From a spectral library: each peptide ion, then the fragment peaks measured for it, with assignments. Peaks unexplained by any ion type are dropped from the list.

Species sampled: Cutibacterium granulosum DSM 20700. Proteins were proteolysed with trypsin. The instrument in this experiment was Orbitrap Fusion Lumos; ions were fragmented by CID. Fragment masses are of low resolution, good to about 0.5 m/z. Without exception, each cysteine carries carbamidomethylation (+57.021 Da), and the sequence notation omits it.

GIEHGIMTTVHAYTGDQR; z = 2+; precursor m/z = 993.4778
303.21  3215 = y(2)
494.45  2512 = b(5)
576.33  2363 = y(5)
607.30  3606 = b(6)
608.48  1571 = b(6) M+1
710.42  1549 = a(7)
738.40  4600 = b(7)
739.31  7510 = y(6)
740.29  2500 = y(6) M+1
810.40  4717 = y(7)
811.45  3022 = y(7) M+1
821.43  5029 = b(8)-18
822.52  1877 = b(8)-18 M+1
844.02  3364 = y(15)^2
908.65  2622 = y(16)^2
947.55  9219 = y(8)
948.47  6118 = y(8) M+1
984.64  5459 = prec-18^2
1039.54  4702 = b(10)
1040.66  3867 = b(10) M+1
1046.53  1919 = y(9)
1147.52  2905 = y(10)
1148.61  2225 = y(10) M+1
1176.70  2756 = b(11)
1177.73  2556 = b(11) M+1
1247.63  3665 = b(12)
1248.65  6245 = y(11)
1249.68  5225 = y(11) M+1
1379.76  6875 = y(12)
1380.77  5215 = y(12) M+1
1549.89  2673 = y(14)
1550.78  3123 = b(15)-18
1683.91  7832 = b(16)
1684.84  10000 = b(16) M+1
P(correct): 99%